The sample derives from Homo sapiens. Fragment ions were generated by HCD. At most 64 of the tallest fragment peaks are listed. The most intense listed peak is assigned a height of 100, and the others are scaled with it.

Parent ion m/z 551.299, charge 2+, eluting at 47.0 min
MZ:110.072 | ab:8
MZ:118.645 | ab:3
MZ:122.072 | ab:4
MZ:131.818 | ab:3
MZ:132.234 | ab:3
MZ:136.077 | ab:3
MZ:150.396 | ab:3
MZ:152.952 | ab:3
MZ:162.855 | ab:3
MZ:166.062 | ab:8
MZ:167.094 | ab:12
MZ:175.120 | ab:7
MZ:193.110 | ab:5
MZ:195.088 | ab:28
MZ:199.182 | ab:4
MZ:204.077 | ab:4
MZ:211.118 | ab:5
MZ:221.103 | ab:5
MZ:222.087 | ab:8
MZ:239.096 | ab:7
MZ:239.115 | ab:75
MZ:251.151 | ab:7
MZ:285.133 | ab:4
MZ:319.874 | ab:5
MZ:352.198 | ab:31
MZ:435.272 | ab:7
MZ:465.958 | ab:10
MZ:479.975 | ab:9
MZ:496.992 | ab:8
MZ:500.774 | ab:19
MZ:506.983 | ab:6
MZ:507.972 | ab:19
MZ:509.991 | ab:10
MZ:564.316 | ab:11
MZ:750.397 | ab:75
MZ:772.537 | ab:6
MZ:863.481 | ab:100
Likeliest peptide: THLWEFIR [99%]
Mods: none | Calculated monoisotopic mass: 1100.5767 Da | Bonds covered: 6 of 7 | Observed mass: 1100.583 Da | Order not fixed by the main ion series: F6-I7
Fragment assignments: [(110.072, "Imm-H"), (175.120, "y1"), (211.118, "a2"), (221.103, "b2-H2O"), (239.115, "b2"), (251.151, "int(HL)"), (352.198, "b3"), (435.272, "y3"), (500.774, "y7++"), (564.316, "y4"), (750.397, "y5"), (863.481, "y6")]